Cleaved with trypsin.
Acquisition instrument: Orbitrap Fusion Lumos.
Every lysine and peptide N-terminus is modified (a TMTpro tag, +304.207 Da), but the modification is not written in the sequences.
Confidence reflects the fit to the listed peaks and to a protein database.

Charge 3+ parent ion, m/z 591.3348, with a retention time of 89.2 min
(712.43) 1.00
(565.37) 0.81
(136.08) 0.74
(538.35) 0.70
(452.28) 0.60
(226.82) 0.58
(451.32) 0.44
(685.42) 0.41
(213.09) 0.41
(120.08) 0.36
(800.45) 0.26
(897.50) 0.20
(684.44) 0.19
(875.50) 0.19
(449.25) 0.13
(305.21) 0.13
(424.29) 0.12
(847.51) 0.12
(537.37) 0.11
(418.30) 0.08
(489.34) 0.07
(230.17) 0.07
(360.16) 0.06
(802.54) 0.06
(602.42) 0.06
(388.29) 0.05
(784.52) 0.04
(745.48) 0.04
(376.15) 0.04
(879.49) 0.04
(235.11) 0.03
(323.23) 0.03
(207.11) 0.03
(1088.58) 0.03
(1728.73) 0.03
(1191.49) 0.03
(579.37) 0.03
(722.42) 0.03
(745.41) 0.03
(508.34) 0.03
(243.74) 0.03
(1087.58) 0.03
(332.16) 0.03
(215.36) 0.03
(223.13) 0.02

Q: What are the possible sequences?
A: FLFYPDFSK [99%]

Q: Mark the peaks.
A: F immonium 120.08, Y immonium 136.08, internal-FS-CO 207.11, internal-PD 213.09, internal-FS 235.11, intact tag 305.21, internal-PDF 360.16, internal-YPD 376.15, a1 424.29, y5++ 449.25, y1 451.32, b1 452.28, a2 537.37, y2 538.35, b2 565.37, a3 684.44, y3 685.42, b3 712.43, y4 800.45, a4 847.51, b4 875.50, y5-H2O 879.49, y5 897.50, b6 1087.58, b6 13C 1088.58